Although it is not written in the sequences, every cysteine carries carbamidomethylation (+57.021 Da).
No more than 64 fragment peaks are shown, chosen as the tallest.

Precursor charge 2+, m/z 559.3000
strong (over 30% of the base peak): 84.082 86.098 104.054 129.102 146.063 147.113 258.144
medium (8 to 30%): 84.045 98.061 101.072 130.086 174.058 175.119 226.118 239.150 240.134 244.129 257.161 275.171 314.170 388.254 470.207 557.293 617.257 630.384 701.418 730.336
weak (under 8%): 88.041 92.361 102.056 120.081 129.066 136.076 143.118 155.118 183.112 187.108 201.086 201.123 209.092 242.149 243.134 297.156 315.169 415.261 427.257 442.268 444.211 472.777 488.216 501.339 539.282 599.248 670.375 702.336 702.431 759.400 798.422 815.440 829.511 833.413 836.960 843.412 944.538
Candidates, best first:
1) (ac)-MDKAELIQK (almost certain)
Theoretical neutral mass: 1116.5849 Da
Backbone bonds with an ion: 8 of 8
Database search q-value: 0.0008
Organism: Salmo salar
Precursor neutral mass: 1116.585 Da
Peak annotations: 129.102 y1-H2O, 86.098 L/I immonium, 84.082 K-NH3 immonium, 258.144 y2-NH3, 146.063 a1, 104.054 M immonium, 147.113 y1, 101.072 Q immonium, 130.086 y1-NH3, 257.161 y2-H2O, 84.045 E-H2O immonium, 174.058 b1, 244.129 DK internal, 701.418 y6, 314.170 AEL internal, 275.171 y2, 617.257 b5, 730.336 b6, 470.207 b4-H2O, 388.254 y3, 630.384 y5, 501.339 y4, 201.086 AE internal, 488.216 b4, 944.538 y8, 415.261 y7(2+), 472.777 y8(2+), 242.149 IQ internal, 829.511 y7, 88.041 D immonium, 102.056 E immonium, 444.211 DKAE internal, 427.257 AELI internal, 599.248 b5-H2O, 243.134 EL internal, 442.268 KAEL internal

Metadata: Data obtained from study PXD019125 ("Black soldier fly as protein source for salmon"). Organism(s): Salmo salar. Experimental condition: material: skin mucus; time: 7 weeks of feeding. Cleavage enzyme: trypsin. Which instrument and fragmentation? Q Exactive and HCD.